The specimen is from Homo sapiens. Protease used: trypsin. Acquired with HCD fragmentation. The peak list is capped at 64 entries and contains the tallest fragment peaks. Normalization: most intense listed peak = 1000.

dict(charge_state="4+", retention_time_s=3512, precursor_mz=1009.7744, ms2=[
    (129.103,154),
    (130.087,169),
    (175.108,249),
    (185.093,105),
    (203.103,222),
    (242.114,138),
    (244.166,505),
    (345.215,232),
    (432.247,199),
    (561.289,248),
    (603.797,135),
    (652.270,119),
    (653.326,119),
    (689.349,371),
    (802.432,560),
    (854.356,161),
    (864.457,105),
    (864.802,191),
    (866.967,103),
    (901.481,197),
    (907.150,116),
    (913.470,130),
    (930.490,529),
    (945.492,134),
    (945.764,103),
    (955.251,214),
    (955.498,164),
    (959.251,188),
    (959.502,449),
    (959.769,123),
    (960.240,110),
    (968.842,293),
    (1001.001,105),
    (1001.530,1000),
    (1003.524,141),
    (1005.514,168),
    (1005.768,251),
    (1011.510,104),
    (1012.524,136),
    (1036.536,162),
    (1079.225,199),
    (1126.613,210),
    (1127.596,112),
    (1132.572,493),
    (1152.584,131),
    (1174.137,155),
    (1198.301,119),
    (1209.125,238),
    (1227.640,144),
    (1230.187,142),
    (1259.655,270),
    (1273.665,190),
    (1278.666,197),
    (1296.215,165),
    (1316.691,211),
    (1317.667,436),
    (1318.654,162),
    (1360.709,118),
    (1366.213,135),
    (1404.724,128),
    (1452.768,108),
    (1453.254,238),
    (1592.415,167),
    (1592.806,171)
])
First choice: TTGPSSEGHPAALVVSKLSLRWALMEGQMAQLQESTPK [99%]
PTMs: none | Elemental formula: C175H287N49O56S2 | Precursor mass error: +3.1 ppm | Explained intensity: 72% | Bond coverage: 20 of 37 | Protein match: Protein FAM234B (FAM234B, A2RU67) | Residues: 563-600 | Order not shown by the fragments: P4-S5, S6-H9, P10-L13, S16-K17, S19-L24, M25-E26, G27-Q28, P37-K38
Explained peaks:
* 129.10 = y1-H2O
* 130.09 = y1-NH3
* 175.11 = a2
* 185.09 = b2-H2O
* 203.10 = b2
* 242.11 = b3-H2O
* 244.17 = y2
* 345.22 = y3
* 432.25 = y4
* 561.29 = y5
* 603.80 = b13++
* 653.33 = b14++
* 689.35 = y6
* 802.43 = y7
* 854.36 = b9
* 866.97 = b18++
* 901.48 = b19-H2O++
* 907.15 = b26+++
* 913.47 = y8-NH3
* 930.49 = y8
* 959.25 = y36++++
* 959.50 = y36++++ iso1
* 968.84 = b28+++
* 1001.53 = y9
* 1005.51 = p-NH3++++
* 1005.77 = p-NH3++++ iso1
* 1012.52 = b29+++
* 1132.57 = y10
* 1152.58 = y20++
* 1198.30 = y33+++
* 1209.13 = y21++
* 1230.19 = b24++
* 1259.66 = y35+++
* 1278.67 = y36+++
* 1316.69 = y23++
* 1317.67 = y12
* 1366.21 = y24++
* 1404.72 = b15
* 1452.77 = b28++